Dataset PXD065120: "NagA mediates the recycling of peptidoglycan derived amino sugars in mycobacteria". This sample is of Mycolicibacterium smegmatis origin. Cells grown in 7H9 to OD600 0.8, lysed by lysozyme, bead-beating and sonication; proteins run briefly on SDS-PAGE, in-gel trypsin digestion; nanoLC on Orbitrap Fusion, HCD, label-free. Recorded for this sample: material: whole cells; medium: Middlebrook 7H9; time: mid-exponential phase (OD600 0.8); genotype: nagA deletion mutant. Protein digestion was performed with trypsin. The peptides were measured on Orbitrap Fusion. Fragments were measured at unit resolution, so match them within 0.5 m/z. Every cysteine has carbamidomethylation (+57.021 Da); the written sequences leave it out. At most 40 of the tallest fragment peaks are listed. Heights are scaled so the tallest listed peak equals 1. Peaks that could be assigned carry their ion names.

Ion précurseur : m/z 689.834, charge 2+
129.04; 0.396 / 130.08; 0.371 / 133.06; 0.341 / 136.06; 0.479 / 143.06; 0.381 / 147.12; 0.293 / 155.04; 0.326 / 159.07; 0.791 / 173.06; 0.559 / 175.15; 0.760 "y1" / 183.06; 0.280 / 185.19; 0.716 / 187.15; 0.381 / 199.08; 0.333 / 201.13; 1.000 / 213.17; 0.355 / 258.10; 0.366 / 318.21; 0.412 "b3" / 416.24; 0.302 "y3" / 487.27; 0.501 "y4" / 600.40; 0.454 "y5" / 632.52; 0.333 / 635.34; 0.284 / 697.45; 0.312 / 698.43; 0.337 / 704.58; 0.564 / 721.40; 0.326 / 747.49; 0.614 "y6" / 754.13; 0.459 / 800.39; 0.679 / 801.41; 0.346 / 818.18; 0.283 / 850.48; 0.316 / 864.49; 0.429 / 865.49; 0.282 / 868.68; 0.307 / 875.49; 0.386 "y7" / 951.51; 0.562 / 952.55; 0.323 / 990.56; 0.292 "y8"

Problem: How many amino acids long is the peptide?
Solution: Residues: 12.

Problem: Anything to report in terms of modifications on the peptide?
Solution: No, none.

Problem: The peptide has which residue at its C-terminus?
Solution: R = arginine.

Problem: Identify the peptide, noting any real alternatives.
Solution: SDDADQFLAQLR, 99%